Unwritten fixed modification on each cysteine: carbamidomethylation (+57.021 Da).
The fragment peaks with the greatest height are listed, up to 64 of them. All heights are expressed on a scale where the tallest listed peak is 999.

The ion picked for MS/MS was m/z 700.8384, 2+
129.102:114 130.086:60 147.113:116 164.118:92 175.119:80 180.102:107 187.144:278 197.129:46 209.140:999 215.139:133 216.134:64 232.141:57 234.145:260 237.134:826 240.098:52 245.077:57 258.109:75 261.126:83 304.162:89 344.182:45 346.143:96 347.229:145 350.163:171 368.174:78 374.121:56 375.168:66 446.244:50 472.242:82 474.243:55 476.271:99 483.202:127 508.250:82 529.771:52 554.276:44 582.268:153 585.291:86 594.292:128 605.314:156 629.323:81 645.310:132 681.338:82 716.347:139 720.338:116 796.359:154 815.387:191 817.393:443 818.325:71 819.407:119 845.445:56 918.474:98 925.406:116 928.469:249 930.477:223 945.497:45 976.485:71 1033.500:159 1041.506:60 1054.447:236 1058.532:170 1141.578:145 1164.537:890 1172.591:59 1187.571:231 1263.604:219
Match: HVMDVVDEELSK
Conf.: 0.99
Mods: none
Intensity explained: 59%
Bond coverage: 11 of 11
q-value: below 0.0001
Taxon: Homo sapiens
Neutral mass: 1399.662 Da
Residues the ladder does not order: none
Peak annotations:
209.140	a2
1164.537	y10
237.134	b2
234.145	y2
1054.447	b9
1263.604	y11
350.163	b3-H2O
1033.500	y9
605.314	y5
796.359	b7
582.268	b5
347.229	y3
483.202	b4
819.407	y7
147.113	y1
720.338	y6
925.406	b8
129.102	y1-H2O
476.271	y4
918.474	y8
346.143	int. VMD
508.250	y9-H2O^2
681.338	b6
368.174	b3
216.134	y2-H2O
130.086	y1-NH3
245.077	int. DE
374.121	int. DEE
554.276	a5
Probable second peptide in the scan: TLEQITAHFEGR/2 at m/z 701.36, with y1 175.119, b2 215.139, y2 232.141, b3 344.182, b4 472.242, y5 645.310, y6 716.347, y7 817.393, y8 930.477, y9 1058.532, y10 1187.571

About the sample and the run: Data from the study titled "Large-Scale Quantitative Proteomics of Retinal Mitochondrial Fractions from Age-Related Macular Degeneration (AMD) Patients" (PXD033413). Species sampled: Homo sapiens. The sample: material: retinal pigment epithelium, organelle-enriched fraction; clinical group: early AMD (Minnesota Grading System stage 2). The protease used was trypsin. MS/MS acquired on Orbitrap Fusion Lumos.